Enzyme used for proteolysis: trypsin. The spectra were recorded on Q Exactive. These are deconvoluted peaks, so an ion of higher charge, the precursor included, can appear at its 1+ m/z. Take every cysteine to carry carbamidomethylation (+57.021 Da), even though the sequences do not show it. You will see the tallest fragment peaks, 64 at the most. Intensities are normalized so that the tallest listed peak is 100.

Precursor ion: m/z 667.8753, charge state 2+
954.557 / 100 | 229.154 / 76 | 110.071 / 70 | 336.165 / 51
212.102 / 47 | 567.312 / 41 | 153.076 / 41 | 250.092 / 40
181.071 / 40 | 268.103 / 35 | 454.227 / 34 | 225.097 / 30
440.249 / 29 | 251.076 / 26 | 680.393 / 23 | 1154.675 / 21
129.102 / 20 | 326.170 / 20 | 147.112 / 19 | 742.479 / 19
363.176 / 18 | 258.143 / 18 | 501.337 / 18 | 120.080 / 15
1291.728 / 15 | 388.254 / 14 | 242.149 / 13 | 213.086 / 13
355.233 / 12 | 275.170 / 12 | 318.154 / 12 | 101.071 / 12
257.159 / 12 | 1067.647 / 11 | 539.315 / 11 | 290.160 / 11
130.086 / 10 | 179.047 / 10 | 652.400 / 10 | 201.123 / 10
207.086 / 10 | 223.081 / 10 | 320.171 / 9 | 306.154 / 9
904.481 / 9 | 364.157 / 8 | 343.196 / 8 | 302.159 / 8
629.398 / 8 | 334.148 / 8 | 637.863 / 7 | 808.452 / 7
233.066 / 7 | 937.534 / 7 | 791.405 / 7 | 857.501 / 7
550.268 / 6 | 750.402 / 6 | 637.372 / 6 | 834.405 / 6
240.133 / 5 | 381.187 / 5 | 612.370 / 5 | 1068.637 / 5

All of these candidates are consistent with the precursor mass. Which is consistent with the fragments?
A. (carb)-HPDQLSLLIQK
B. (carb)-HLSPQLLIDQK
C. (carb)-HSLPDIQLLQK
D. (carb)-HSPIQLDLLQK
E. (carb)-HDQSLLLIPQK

The answer is C, (carb)-HSLPDIQLLQK. The b and y ion matches total 7 for A, 7 for B, 14 for C, 10 for D and 4 for E.

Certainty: strong
Peak assignments:
- 101.071: immonium Q
- 110.071: immonium H
- 129.102: y1-H2O
- 130.086: y1-NH3
- 147.112: y1
- 153.076: a1
- 181.071: b1
- 201.123: internal SL
- 213.086: internal PD
- 242.149: internal IQ
- 250.092: b2-H2O
- 257.159: y2-H2O
- 258.143: y2-NH3
- 268.103: b2
- 275.170: y2
- 326.170: internal LPD
- 355.233: internal IQL
- 363.176: b3-H2O
- 381.187: b3
- 388.254: y3
- 454.227: internal PDIQ
- 501.337: y4
- 567.312: internal PDIQL
- 612.370: y5-NH3
- 629.398: y5
- 680.393: internal PDIQLL
- 742.479: y6
- 834.405: b7
- 857.501: y7
- 937.534: y8-NH3
- 954.557: y8
- 1067.647: y9
- 1154.675: y10